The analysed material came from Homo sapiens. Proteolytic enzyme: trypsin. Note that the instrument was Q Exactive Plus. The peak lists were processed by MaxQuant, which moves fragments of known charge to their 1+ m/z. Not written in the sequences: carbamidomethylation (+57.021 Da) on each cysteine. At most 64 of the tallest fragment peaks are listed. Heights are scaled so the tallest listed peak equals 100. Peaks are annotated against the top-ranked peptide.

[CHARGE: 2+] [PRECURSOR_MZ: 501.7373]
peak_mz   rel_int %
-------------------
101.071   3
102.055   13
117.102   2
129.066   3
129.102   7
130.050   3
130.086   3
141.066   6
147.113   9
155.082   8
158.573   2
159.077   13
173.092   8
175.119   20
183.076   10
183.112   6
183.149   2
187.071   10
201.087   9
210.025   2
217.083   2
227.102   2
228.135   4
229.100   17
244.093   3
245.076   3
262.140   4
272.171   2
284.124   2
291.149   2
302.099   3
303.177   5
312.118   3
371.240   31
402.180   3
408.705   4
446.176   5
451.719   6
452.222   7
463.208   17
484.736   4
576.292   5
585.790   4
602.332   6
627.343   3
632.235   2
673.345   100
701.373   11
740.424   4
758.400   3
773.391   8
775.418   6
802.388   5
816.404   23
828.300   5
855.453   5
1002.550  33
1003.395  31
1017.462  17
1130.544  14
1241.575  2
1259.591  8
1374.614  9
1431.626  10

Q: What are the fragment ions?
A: 175.119 y1 +R, 303.177 y2 +Q, 463.208 y3 +C, 576.292 y4 +L, 673.345 y5 +P, 802.388 y6 +E, 201.087 b2 +EA, 183.076 b2-18, 312.118 b3-18, 102.055 a1, 173.092 a2, 402.180 LCQ internal, 101.071 immonium Q

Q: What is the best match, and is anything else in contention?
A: EAEPLCQR
Conf.: 0.99
Other possibilities: none